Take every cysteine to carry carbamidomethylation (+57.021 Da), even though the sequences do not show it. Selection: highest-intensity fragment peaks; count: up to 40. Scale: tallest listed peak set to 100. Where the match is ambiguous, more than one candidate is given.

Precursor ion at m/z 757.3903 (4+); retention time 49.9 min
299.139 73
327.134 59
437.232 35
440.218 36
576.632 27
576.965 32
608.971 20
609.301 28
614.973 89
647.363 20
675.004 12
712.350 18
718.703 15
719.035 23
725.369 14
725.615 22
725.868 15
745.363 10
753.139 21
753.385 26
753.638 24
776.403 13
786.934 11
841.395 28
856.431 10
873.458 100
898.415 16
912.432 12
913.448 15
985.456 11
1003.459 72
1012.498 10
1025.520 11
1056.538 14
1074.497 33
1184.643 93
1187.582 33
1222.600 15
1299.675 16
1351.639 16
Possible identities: {"[Gln->pyro-Glu]-QRRSIIRDRGPMYDDPTLPEGWTRK": "weak"}
Measured neutral mass: 3025.532 Da
What each peak is:
  437.232 y7++
  576.632 b14+++
  576.965 b14+++ 13C
  614.973 b15+++
  647.363 y5+
  718.703 b18+++
  719.035 b18+++ 13C
  753.139 precursor-NH3++++
  753.385 precursor-NH3++++ 13C
  753.638 precursor-NH3++++ 13C2
  776.403 y6+
  856.431 y7-NH3+
  873.458 y7+
  913.448 b15-NH3++
  1012.498 b17-NH3++
  1184.643 y10+
  1299.675 y11+

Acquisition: The material is from Homo sapiens. Recorded for this sample: strain: U2OS; treatment: hydroxyurea; time: 24 h; extract: His10-SUMO-2 conjugate purification (denaturing). Proteolytic enzyme: trypsin. The data were collected using HCD fragmentation.